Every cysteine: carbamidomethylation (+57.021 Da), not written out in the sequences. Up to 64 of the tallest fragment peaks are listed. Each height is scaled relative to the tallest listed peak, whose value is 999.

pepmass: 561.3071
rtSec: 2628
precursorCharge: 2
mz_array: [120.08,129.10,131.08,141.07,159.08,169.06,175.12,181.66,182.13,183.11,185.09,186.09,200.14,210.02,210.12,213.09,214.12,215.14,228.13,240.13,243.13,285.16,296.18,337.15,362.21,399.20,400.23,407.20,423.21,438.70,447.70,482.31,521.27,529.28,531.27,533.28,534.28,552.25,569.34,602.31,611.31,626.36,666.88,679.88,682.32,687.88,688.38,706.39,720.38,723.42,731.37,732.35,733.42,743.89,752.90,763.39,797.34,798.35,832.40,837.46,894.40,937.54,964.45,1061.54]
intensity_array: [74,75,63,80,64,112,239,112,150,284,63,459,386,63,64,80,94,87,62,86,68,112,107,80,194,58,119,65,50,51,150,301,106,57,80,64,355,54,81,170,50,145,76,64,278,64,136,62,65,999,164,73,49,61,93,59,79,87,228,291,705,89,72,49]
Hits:
* ANVNPGSPPLR: 0.99
Modified residues: none; Calculated mass: 1120.5989 Da; Precursor error: +0.7 ppm; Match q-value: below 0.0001; Organism: Mycobacterium tuberculosis; Order taken from the database: A1-N2, P8-L10
Ions assigned:
y1	175.12
y4	482.31
y5	569.34
y6	626.36
y7	723.42
y7(2+)	362.21
y8	837.46
b2	186.09
b3	285.16
b4	399.20
y7-NH3	706.39
b2-NH3	169.06
Further peaks fit a co-eluting peptide: SAMTEAMPQR (2+, m/z 561.26): b2 159.08, y3 400.23, y4 531.27, y5 602.31, y7 832.40

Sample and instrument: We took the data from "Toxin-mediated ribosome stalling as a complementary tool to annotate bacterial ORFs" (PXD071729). Species: Mycobacterium tuberculosis H37Rv. The protease used was trypsin. These spectra were measured on Orbitrap Eclipse.